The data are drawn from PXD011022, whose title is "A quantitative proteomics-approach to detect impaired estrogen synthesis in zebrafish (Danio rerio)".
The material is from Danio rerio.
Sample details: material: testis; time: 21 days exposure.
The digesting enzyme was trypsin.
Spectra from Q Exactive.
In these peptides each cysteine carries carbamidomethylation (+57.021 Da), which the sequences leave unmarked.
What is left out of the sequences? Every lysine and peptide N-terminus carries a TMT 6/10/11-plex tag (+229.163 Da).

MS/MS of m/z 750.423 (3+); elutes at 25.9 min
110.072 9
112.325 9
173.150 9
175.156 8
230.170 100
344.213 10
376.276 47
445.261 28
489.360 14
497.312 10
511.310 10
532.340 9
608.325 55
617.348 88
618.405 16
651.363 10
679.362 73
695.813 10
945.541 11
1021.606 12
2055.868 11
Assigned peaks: y1 = 376.28 | y2 = 489.36 | y3 = 618.41 | y6 = 945.54 | y10++ = 679.36 | b5 = 1021.61 | b5++ = 511.31 | b7++ = 617.35 | intact tag = 230.17
Best hit: FKGTEPDAPTEELK
Match probability: 99%
Modifications: only the fixed ones | Elemental formula: C93[13C]12H168N19[15N]3O31 | Calculated mass: 2248.2559 Da | Explained intensity: 68% | Backbone bonds with an ion: 7 of 13 | Species: Danio rerio | Order not fixed by the main ion series: F1-T4, P6-D7, P9-E11